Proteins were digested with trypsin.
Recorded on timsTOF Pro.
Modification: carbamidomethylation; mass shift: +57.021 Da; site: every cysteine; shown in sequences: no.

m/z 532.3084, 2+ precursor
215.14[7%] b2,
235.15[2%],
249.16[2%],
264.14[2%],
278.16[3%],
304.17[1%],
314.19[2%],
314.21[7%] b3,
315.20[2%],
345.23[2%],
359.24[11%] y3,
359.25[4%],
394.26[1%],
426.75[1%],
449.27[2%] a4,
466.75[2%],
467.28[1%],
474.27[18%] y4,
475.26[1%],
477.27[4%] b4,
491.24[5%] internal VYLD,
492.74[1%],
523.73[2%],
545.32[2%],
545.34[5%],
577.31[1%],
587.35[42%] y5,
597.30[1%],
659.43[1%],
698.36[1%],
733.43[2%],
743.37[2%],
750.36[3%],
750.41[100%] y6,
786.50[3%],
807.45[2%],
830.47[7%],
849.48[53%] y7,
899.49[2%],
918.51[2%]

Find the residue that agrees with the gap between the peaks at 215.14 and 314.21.
The gap comes to 99.07. The residue that fits is valine (V), residue mass 99.07.

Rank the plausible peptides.
TLVYLDIAR (0.99)

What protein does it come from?
Peroxisomal membrane protein PEX25 (PEX25, Q02969), residues 336 to 344.

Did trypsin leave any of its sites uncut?
Count: 0.

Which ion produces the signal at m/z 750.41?
Identity of m/z 750.41: y6 - the last 6 residues (YLDIAR), charge 1+.

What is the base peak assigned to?
The signal at m/z 750.41 corresponds to y6, namely the last 6 residues (YLDIAR), charge 1+.